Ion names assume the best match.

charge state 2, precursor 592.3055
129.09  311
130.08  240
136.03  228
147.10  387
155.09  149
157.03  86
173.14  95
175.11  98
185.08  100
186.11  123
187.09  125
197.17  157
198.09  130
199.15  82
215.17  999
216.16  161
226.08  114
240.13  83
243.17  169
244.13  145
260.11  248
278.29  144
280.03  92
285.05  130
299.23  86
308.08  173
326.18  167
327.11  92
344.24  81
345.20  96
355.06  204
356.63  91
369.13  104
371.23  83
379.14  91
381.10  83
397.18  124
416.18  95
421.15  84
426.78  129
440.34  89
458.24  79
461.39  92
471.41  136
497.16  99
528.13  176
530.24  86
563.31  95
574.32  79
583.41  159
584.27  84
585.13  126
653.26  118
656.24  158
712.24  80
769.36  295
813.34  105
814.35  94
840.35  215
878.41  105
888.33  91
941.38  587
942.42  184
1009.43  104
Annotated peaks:
a2 215.17
y8 941.38
y1 147.10
y1-H2O 129.09
y6 769.36
y2 260.11
y7 840.35
y8 M+1 942.42
y4 528.13
b2 or y2-NH3 243.17
b3-H2O 326.18
parent-H2O²⁺ 583.41
b6 656.24
y8²⁺ 471.41
b4-H2O 397.18
a9 1009.43
b3 344.24
Peptide call: ELTAQITS(+79.97)IK [possible, 50%]; or ELTAQIT(+79.97)SIK [possible, 45%]
Source protein: Cilia- and flagella-associated protein 100 (Cfap100, Q80VN0) | Protein positions: 237-246 | Species: Mus musculus | Observed mass: 1182.596 Da

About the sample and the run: Species of origin: Mus musculus. Mass spectrometer used: Orbitrap Fusion Lumos. Low-resolution MS/MS; allow 0.5 m/z on fragment masses.